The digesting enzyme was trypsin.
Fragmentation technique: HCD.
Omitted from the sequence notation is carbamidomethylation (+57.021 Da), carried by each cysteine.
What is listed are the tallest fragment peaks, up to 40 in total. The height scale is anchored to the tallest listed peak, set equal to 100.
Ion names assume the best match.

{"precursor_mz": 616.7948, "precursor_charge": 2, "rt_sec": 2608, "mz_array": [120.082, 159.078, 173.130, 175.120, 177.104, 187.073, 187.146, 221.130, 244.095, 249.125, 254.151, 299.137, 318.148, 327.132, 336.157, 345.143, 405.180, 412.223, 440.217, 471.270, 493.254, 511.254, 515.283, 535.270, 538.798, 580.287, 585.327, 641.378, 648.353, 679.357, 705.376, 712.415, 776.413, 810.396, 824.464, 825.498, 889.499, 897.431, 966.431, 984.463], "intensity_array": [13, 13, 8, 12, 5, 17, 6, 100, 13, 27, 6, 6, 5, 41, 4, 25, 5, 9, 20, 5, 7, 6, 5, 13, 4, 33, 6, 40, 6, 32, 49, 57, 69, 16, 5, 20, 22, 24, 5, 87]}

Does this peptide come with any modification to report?
Negative.

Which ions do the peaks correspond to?
175.120 [y1 +R] | 493.254 [y4 +NGF] | 580.287 [y5 +S] | 679.357 [y6 +V] | 810.396 [y7 +M] | 897.431 [y8 +S] | 984.463 [y9 +S] | 249.125 [b2 +TF] | 336.157 [b3 +S] | 440.217 [y8-H2O++] | 318.148 [b3-H2O] | 405.180 [b4-H2O] | 221.130 [a2] | 120.082 [imm. F]

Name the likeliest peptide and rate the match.
TFSSMVSNGFR (prob. 0.99)